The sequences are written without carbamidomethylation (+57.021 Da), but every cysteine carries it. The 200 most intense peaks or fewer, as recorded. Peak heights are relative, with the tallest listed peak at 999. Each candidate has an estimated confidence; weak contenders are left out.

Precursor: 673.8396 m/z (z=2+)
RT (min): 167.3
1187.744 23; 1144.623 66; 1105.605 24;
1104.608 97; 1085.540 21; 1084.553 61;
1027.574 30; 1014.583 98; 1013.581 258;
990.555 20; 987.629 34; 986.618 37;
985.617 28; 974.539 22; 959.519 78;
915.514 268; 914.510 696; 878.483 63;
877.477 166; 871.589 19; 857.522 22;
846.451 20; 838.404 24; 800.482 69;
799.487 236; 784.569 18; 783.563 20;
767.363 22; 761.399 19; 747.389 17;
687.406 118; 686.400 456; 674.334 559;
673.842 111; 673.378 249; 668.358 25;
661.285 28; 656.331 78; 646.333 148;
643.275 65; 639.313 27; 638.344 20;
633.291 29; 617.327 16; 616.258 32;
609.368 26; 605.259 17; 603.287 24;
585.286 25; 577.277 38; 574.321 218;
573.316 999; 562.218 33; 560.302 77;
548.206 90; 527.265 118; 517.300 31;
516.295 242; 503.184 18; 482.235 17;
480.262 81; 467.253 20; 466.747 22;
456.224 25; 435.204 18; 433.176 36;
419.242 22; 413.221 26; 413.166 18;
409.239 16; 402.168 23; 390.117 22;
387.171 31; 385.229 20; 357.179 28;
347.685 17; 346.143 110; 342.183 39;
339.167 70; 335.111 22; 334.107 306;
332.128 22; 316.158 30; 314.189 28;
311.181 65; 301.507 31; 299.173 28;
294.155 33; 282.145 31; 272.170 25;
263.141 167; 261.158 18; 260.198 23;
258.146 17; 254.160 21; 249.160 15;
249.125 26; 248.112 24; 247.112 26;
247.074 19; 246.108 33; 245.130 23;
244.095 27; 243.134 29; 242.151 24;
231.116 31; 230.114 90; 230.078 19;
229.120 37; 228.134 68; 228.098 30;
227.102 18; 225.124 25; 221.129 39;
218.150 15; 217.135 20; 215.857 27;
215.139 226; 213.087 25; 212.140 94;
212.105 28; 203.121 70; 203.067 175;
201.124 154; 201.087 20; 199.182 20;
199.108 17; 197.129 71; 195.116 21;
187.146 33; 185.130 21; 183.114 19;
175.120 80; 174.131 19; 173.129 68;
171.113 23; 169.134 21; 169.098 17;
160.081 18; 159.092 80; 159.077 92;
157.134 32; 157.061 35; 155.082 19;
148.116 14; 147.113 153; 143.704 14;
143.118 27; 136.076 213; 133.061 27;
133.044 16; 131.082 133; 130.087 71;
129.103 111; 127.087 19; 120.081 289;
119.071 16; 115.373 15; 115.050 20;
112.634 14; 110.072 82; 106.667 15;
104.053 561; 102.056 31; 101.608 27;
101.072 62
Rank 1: SDMVDLLGPRPF 99%
Mods: none
Molecular formula: C60H95N15O18S
Explained intensity: 52%
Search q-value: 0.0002
From protein: AFG3 like matrix AAA peptidase subunit 2 (AFG3L2, A0A8V0X9X4)
Location: 740-751
Protein's organism: Gallus gallus
Cleavage: one end was not made by the enzyme
Assignments: immonium M (104.053); immonium F (120.081); int. GP-CO (127.087); int. LG-CO (143.118); int. GP (155.082); int. LG (171.113); int. DL-CO (201.124); b2 (203.067); int. MV-CO (203.121); int. DL (229.120); int. MV (231.116); y2-H2O (245.130); int. DM (247.074); y2 (263.141); int. GPR (311.181); b3 (334.107); b3 M+1 (335.111); int. DMV (346.143); y3 (419.242); b4 (433.176); y4 (516.295); y4 M+1 (517.300); b5 (548.206); y5 (573.316); y5 M+1 (574.321); a6 (633.291); b6-H2O (643.275); b6 (661.285); parent^2+ (673.842); y6 (686.400); y6 M+1 (687.406); y7 (799.487); y8 (914.510); y8 M+1 (915.514); y9 (1013.581); y9 M+1 (1014.583); b10 (1084.553); y10 (1144.623)

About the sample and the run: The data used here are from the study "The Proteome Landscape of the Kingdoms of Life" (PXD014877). Conditions of this sample: organism: Gallus gallus; fraction: high-pH fraction 7. The peptides come from proteins digested with trypsin. The instrument in this experiment was Q Exactive; ions were fragmented by HCD.